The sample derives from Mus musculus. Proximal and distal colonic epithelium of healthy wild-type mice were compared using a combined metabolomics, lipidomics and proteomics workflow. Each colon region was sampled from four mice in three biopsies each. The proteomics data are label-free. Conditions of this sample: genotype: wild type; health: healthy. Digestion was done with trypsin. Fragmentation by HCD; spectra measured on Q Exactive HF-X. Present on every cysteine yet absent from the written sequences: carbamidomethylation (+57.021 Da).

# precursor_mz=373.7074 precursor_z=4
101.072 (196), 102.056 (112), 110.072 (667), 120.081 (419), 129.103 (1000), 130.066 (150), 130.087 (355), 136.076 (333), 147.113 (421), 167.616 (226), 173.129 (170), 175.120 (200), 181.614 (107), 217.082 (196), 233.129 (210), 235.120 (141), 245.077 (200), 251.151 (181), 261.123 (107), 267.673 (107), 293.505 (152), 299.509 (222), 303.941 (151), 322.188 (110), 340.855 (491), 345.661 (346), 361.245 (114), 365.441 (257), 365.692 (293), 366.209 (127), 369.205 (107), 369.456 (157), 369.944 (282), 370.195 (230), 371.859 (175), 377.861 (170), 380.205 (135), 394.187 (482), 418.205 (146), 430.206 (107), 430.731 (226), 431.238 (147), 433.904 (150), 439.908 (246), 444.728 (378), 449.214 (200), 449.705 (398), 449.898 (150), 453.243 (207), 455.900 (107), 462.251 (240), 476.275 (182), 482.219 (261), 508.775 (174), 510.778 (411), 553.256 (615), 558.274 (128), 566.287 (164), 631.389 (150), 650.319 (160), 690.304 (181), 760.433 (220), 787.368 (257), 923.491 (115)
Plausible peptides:
1) RRPYWEKDTIK	99%
Calculated monoisotopic mass: 1490.7994 Da
Error: +0.7 ppm
Share of listed intensity explained: 25%
Protein: Large ribosomal subunit protein uL30m (Mrpl30, Q9D7N6)
Species: Mus musculus
Order not shown by the fragments: R1-W5, T9-I10
Fragment assignments: 102.056 imm(E) | 129.103 y1-H2O | 130.087 y1-NH3 | 136.076 imm(Y) | 147.113 y1 | 361.245 y3 | 369.205 p-H2O^4 | 369.456 p-H2O^4 iso1 | 377.861 b8^3 | 380.205 b5^2 | 444.728 b6^2 | 476.275 y4 | 508.775 b7^2 | 566.287 b8^2